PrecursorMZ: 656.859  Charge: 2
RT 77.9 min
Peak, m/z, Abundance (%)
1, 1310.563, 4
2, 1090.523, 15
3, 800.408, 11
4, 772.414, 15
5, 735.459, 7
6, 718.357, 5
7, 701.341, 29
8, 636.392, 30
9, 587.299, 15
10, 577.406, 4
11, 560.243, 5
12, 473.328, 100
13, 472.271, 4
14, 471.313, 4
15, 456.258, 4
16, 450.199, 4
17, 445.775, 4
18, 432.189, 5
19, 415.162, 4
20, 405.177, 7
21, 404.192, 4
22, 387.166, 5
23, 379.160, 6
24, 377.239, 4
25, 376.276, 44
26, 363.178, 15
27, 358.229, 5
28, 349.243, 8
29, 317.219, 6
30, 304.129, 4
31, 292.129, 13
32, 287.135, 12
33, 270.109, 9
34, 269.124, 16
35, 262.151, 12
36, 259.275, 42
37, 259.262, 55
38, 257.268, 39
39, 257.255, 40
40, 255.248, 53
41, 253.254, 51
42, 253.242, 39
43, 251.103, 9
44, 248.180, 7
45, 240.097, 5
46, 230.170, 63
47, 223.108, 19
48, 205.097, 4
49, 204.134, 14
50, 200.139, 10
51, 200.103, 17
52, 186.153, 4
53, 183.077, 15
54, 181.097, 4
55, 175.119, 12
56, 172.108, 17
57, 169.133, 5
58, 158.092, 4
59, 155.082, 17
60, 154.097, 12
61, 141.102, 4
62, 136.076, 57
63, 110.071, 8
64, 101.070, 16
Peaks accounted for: [(376.276, "y1+"), (473.328, "y2+"), (636.392, "y3+"), (735.459, "y4+"), (200.103, "b2+"), (287.135, "b3+"), (450.199, "b4+"), (183.077, "b2-NH3+"), (269.124, "b3-H2O+"), (270.109, "b3-NH3+"), (432.189, "b4-H2O+"), (560.243, "b5-H2O+"), (101.070, "a1+"), (172.108, "a2+"), (379.160, "internal SYQ"), (136.076, "imm(Y)"), (230.170, "tag ion")]
Best hit: QASYQVYPK[+229.1629]
Assignment confidence: 99%
Mods: a TMT 6/10/11-plex tag on K9; Intensity explained: 39%; Source protein: Solute carrier family 3 (Neutral and basic amino acid transporter), member 1 (MGAL_10B091771, A0A8B6HKA7); Protein positions: 119-127; Protein's organism: Mytilus galloprovincialis; Precursor neutral mass: 1311.703 Da

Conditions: The biological source of the sample is Mytilus galloprovincialis. Protease: trypsin. The measurements were made on LTQ Orbitrap Elite.